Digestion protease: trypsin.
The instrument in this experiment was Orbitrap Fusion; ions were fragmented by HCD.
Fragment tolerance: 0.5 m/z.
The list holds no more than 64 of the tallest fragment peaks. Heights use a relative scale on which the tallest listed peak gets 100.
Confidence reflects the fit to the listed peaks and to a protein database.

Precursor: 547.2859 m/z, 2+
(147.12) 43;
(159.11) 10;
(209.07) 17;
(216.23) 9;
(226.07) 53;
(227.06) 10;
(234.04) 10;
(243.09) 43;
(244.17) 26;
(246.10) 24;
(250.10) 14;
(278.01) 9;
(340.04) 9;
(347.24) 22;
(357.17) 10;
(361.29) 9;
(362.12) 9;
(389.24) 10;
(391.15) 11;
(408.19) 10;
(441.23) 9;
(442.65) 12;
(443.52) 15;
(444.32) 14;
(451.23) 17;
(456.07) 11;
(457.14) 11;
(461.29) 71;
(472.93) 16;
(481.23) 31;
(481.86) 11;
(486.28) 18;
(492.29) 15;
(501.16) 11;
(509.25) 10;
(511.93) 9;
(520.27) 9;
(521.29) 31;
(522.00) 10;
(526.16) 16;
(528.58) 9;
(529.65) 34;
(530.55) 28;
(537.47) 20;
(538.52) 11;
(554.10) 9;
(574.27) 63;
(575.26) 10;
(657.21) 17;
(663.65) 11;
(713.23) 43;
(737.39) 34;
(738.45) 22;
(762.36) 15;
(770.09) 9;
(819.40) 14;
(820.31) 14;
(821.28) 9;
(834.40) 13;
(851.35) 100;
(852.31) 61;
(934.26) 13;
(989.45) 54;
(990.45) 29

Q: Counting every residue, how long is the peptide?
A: 9 residues.

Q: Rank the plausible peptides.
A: NQNYINTVK
Est. probability: 99%

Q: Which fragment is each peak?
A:
  147.12 y1+
  226.07 b2-NH3+
  243.09 b2+
  246.10 y2+
  340.04 b3-NH3+
  347.24 y3+
  357.17 b3+
  461.29 y4+
  520.27 b4+
  574.27 y5+
  575.26 y5+ M+1
  737.39 y6+
  834.40 y7-NH3+
  851.35 y7+
  852.31 y7+ M+1

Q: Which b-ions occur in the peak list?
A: b2, b3 and b4.